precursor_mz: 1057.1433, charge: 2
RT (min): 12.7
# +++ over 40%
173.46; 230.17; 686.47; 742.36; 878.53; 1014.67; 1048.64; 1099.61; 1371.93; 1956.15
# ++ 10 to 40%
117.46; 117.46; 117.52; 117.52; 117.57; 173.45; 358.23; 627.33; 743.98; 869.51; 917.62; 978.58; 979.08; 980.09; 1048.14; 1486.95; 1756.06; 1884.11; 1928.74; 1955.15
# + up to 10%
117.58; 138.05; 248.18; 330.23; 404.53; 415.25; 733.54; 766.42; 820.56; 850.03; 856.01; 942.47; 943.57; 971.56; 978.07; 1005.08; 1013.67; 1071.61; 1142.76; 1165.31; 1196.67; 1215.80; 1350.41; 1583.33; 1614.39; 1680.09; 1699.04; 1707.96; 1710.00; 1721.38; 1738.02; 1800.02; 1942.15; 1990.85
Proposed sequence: [TMT6plex]-QGPDDK[TMT6plex]PPSK[TMT6plex]K[TMT6plex] 99%
PTMs: a TMT 6/10/11-plex tag on the N-terminus, a TMT 6/10/11-plex tag on K6, a TMT 6/10/11-plex tag on K10 and a TMT 6/10/11-plex tag on K11; Elemental formula: C83[13C]16H165N19[15N]4O26; Monoisotopic mass: 2112.2714 Da; Mass error: +0.3 ppm; Intensity explained: 65%; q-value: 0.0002
Peaks accounted for: {"y2": 733.54, "y3": 820.56, "y4": 917.62, "y5": 1014.67, "y6": 1371.93, "y6^2+": 686.47, "y7": 1486.95, "y7^2+": 743.98, "y9": 1699.04, "y9^2+": 850.03, "y10": 1756.06, "y10^2+": 878.53, "b1": 358.23, "b2": 415.25, "b4": 627.33, "b5": 742.36, "b6": 1099.61, "b7": 1196.67, "b10": 1738.02, "b10^2+": 869.51, "a1": 330.23, "a6": 1071.61, "p-H2O^2+": 1048.14, "p-NH3^2+": 1048.64, "whole tag": 230.17}

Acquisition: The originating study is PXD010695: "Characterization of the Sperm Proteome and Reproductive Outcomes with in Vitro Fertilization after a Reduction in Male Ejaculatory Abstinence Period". Species of origin: Homo sapiens. Sample conditions: material: sperm from semen; clinical group: normal. Protease for the digest: trypsin. Spectra were recorded on Orbitrap Fusion using HCD fragmentation.